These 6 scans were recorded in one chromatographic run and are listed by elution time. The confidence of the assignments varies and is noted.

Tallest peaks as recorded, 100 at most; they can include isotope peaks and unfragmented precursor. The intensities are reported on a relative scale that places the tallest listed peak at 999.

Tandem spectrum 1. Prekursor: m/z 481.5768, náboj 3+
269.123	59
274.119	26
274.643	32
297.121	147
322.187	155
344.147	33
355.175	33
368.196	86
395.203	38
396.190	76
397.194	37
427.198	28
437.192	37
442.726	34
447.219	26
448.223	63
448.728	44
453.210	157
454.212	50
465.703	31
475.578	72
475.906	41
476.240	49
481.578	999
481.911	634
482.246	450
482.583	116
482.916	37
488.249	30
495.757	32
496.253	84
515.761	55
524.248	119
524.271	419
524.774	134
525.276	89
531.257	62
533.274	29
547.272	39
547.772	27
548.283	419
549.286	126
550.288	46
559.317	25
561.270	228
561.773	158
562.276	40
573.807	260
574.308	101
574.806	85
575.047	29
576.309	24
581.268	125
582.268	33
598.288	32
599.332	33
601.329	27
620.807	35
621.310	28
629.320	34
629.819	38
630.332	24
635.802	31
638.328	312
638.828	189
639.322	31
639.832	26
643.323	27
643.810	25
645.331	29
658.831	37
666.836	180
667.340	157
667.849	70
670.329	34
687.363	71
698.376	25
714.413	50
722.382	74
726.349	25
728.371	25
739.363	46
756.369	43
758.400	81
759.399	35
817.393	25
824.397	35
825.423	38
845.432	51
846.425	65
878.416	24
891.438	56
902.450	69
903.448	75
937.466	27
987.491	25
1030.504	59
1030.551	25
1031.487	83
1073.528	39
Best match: unassigned
Precursor neutral mass: 1441.709 Da

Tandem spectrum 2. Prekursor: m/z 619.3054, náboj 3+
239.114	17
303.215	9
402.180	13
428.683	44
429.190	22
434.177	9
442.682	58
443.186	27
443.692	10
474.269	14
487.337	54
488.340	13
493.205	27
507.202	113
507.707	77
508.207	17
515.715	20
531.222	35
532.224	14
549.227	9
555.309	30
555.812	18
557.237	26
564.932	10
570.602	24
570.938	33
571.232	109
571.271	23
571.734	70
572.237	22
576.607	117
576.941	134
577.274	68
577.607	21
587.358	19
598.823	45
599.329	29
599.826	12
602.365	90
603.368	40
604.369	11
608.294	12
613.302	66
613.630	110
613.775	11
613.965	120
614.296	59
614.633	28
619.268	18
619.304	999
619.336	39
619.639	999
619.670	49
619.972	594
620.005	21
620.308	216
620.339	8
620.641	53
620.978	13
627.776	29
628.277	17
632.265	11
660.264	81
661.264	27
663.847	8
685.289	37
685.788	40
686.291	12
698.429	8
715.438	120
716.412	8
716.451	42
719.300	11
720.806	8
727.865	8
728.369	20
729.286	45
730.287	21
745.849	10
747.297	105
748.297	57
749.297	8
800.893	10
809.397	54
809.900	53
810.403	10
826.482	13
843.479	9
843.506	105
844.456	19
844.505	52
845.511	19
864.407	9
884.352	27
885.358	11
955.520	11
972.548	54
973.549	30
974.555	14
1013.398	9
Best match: no peptide assigned
Precursor neutral mass: 1854.894 Da

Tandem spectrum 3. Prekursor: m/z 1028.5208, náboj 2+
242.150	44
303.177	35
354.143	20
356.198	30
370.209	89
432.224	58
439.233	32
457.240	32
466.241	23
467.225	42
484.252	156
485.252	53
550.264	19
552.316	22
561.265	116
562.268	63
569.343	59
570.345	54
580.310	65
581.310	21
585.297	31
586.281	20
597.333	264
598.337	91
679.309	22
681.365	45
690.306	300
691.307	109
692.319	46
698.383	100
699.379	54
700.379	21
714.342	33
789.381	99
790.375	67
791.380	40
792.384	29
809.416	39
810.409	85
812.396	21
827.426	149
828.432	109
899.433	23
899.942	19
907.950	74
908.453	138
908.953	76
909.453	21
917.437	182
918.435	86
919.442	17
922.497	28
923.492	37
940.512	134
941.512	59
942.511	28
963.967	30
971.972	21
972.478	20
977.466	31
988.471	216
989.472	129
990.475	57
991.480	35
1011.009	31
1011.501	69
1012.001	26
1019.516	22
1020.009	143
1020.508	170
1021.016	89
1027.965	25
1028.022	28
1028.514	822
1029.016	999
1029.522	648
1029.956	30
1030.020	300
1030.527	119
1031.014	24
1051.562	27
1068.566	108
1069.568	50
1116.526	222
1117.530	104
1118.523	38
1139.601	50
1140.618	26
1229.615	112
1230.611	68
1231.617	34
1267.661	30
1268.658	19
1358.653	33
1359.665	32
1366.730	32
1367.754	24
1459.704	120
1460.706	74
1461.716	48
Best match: none found
Precursor neutral mass: 2055.027 Da

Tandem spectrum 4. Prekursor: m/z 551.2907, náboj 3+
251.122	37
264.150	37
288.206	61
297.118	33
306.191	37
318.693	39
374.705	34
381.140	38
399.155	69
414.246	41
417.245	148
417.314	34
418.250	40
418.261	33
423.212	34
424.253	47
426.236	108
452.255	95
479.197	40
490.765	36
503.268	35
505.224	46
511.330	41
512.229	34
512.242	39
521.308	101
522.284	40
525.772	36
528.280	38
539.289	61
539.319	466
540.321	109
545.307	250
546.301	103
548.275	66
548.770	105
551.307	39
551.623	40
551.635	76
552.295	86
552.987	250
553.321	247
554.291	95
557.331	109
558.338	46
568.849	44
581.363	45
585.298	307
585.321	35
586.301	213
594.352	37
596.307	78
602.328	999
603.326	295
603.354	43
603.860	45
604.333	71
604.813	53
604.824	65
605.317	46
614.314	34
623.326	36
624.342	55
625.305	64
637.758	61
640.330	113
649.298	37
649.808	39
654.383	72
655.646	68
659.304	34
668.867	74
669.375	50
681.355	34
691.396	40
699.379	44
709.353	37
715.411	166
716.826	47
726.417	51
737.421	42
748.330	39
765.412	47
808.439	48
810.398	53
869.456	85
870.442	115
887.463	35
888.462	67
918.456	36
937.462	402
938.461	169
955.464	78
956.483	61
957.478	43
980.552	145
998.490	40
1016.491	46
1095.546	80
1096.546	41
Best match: SDIKLPE[Dehydrated]GDLGQEIR, probability 70% or SDIKLPEGD[Dehydrated]LGQEIR, probability 20%
The site of the modification is ambiguous.
Precursor neutral mass: 1650.850 Da
Annotated peaks for the first candidate:
y4-H2O++ 264.150
y2+ 288.206
b6-H2O++ 318.693
int(PE[Dehydrated]GD) 381.140
y3+ 417.245
y3+ isotope 418.250
b4-H2O+ 426.236
y14+++ 522.284
b10++ 525.772
y4-NH3+ 528.280
b5-H2O+ 539.319
b5-H2O+ isotope 540.321
y4+ 545.307
y10++ 548.275
b11++ 554.291
b5+ 557.331
b5+ isotope 558.338
y5-NH3+ 585.298
y5-NH3+ isotope 586.301
y11-NH3++ 596.307
y5+ 602.328
y5+ isotope 603.326
y5+ 2nd isotope 604.333
y11++ 604.813
y11++ isotope 605.317
b6+ 654.383
y12++ 668.867
y12++ isotope 669.375
y6+ 715.411
a7+ 737.421
b7+ 765.412
y8-H2O+ 869.456
y8-NH3+ 870.442
y8+ 887.463
b9+ 937.462
b9+ isotope 938.461
y9+ 998.490
y10+ 1095.546
y10+ isotope 1096.546

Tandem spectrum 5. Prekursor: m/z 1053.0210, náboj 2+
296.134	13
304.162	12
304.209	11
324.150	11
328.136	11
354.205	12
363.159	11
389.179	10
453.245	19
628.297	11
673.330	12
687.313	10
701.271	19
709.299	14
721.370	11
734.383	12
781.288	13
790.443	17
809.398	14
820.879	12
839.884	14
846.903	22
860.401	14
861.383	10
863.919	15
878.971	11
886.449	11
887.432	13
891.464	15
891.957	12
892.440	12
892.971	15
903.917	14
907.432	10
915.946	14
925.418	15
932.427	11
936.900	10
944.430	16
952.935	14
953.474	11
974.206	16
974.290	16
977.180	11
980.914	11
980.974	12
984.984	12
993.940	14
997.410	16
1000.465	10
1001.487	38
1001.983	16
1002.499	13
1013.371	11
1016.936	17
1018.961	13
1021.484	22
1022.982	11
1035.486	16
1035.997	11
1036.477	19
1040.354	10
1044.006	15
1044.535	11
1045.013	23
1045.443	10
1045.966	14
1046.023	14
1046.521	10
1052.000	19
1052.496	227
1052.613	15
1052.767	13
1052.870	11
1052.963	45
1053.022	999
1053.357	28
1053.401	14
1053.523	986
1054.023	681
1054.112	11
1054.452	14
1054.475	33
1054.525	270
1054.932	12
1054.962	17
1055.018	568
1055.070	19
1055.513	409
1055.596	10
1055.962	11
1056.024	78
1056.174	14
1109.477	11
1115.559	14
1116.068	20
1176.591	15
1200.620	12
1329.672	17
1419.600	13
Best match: not identified
Precursor neutral mass: 2104.027 Da

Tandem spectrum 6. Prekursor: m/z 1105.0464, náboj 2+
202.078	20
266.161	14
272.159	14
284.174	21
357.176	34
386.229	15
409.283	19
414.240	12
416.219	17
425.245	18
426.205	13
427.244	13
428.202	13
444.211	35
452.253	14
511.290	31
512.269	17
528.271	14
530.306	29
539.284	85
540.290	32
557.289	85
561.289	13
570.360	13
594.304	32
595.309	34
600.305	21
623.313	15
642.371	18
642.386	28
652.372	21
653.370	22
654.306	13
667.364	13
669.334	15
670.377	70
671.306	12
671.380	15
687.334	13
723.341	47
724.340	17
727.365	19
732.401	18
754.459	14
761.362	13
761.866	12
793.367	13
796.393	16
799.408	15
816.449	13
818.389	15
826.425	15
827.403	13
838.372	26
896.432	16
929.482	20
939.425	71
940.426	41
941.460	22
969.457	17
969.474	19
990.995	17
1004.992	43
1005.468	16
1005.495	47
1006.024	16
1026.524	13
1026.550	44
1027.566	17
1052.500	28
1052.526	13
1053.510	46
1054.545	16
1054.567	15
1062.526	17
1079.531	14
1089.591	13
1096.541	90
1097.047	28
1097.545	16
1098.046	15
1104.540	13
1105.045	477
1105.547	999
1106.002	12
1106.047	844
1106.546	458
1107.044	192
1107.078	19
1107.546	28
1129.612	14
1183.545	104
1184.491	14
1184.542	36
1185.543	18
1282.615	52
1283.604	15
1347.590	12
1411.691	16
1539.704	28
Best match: unidentified
Precursor neutral mass: 2208.078 Da

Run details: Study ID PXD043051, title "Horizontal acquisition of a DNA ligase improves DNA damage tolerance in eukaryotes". The material is from Adineta vaga. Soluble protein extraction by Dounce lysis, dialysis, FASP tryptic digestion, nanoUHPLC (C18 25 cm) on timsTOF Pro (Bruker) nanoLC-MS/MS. Sample conditions: material: whole animal soluble protein extract. Proteins were subjected to digestion with trypsin. Instrument of acquisition: timsTOF Pro.